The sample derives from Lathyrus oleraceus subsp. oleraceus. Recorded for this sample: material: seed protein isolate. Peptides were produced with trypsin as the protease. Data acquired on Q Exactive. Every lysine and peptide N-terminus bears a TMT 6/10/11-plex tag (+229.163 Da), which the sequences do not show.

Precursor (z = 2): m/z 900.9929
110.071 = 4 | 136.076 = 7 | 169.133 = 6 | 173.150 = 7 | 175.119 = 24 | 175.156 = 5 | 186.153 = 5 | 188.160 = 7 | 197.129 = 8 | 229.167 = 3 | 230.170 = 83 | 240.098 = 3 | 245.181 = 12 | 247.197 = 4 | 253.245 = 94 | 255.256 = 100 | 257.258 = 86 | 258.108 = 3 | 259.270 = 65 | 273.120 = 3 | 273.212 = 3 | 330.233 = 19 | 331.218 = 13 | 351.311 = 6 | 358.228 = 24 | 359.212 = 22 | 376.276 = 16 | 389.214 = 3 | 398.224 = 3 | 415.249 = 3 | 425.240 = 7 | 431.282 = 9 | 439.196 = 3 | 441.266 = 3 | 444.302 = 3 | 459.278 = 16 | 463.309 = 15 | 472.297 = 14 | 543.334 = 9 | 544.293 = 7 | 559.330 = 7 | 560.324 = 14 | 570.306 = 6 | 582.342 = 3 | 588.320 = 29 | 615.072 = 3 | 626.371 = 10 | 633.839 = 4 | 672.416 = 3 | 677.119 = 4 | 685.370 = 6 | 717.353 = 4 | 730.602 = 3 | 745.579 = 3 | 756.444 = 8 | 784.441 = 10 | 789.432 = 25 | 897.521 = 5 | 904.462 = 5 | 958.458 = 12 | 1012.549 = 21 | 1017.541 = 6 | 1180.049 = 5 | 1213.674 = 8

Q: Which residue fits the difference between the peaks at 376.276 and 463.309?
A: gap=87.033; residue=serine (S); residue mass=87.032

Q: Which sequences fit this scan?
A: QTEPVIDYYSK
Probability: 99%

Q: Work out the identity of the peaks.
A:
m/z 376.28: y1
m/z 463.31: y2
m/z 626.37: y3
m/z 789.43: y4
m/z 904.46: y5
m/z 1017.54: y6
m/z 1213.67: y8
m/z 358.23: b1
m/z 459.28: b2
m/z 588.32: b3
m/z 685.37: b4
m/z 784.44: b5
m/z 897.52: b6
m/z 1012.55: b7
m/z 441.27: b2-H2O
m/z 570.31: b3-H2O
m/z 330.23: a1
m/z 431.28: a2
m/z 560.32: a3
m/z 756.44: a5
m/z 425.24: internal PVID
m/z 136.08: imm. Y
m/z 230.17: whole tag

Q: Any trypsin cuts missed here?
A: The peptide contains none.